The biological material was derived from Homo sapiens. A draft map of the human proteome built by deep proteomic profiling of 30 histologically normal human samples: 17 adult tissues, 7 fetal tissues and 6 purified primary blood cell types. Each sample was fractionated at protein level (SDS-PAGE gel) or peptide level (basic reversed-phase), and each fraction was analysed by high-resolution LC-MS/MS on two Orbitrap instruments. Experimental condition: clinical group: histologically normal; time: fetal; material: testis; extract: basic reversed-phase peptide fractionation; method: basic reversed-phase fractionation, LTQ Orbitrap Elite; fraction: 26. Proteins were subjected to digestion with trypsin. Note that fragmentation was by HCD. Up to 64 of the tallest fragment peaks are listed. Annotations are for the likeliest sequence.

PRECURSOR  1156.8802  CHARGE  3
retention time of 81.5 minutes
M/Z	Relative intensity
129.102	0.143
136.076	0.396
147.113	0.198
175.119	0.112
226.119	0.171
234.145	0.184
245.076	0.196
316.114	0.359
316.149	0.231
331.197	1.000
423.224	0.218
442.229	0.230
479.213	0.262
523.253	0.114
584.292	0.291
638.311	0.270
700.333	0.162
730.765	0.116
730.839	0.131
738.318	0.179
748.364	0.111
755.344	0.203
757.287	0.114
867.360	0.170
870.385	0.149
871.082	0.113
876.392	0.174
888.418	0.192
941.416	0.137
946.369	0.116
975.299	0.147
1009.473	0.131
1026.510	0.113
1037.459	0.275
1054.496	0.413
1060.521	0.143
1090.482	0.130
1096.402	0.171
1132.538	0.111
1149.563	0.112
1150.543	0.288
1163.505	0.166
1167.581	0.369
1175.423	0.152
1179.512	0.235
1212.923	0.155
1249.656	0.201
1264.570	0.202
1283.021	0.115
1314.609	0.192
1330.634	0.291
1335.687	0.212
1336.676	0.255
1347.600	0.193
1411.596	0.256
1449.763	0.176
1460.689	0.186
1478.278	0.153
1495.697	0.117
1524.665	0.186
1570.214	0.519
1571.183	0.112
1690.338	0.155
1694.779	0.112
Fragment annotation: 147.113 -> y1 +K; 234.145 -> y2 +S; 331.197 -> y3 +P; 876.392 -> y8; 1163.505 -> y11 +GVM; 1264.570 -> y12 +T; 1411.596 -> y13 +M(ox); 1524.665 -> y14 +I; 1694.779 -> y16 +AV; 755.344 -> b6; 941.416 -> b8 +EG; 1054.496 -> b9 +L; 1167.581 -> b10 +L; 584.292 -> b10++; 1330.634 -> b11 +Y; 129.102 -> y1-H2O; 442.229 -> y4-H2O; 1347.600 -> y13-CH4SO; 738.318 -> b6-NH3; 867.360 -> b7-NH3; 1037.459 -> b9-NH3; 1149.563 -> b10-H2O; 1150.543 -> b10-NH3; 700.333 -> b12-H2O++; 1460.689 -> b26-H2O++; 245.076 -> int(DE); 316.114 -> int(DEA); 316.149 -> int(SLD); 479.213 -> int(YSLD); 136.076 -> imm. Y
First choice: QENHFVEGLLYSLDEAVIM(ox)TGVMTDEAEPSK
Chance of being right: 0.85
Alternatives: QENHFVEGLLYSLDEAVIMTGVM(ox)TDEAEPSK, probability 0.05
Elemental formula: C150H234N36O54S2
Calculated monoisotopic mass: 3467.6113 Da
Bonds covered: 14 of 30
Protein match: Delta(24)-sterol reductase (DHCR24, Q15392)
Organism: Homo sapiens